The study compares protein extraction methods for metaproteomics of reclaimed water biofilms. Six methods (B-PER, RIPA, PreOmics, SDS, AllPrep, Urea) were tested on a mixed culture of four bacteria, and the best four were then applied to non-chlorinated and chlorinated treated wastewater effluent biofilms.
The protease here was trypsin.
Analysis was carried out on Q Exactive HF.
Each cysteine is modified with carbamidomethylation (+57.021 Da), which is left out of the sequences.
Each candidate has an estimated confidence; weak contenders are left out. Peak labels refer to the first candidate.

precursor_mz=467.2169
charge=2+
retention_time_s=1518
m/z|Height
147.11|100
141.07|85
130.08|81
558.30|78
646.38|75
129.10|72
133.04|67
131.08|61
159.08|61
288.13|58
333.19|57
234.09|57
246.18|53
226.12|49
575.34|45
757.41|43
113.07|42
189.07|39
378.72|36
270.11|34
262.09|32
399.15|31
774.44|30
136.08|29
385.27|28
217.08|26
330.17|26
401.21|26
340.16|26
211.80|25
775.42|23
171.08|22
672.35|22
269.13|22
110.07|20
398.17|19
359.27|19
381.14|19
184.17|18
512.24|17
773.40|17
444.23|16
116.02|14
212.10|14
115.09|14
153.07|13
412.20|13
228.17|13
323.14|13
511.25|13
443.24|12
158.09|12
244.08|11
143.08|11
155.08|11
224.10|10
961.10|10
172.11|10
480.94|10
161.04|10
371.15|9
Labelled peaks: 147.11 (y1+), 333.19 (y2+), 558.30 (y4+), 672.35 (y5+), 773.40 (y6+), 262.09 (b2+), 129.10 (y1-H2O+), 443.24 (y3-H2O+), 444.23 (y3-NH3+), 244.08 (b2-H2O+), 133.04 (a1+), 234.09 (a2+), 340.16 (int NPQ), 412.20 (int PQW)
First choice: CTNPQWK
Estimated confidence: 99%
Theoretical neutral mass: 932.4174 Da; Mass error: +1.9 ppm; Organism: Escherichia coli; Observed mass: 932.419 Da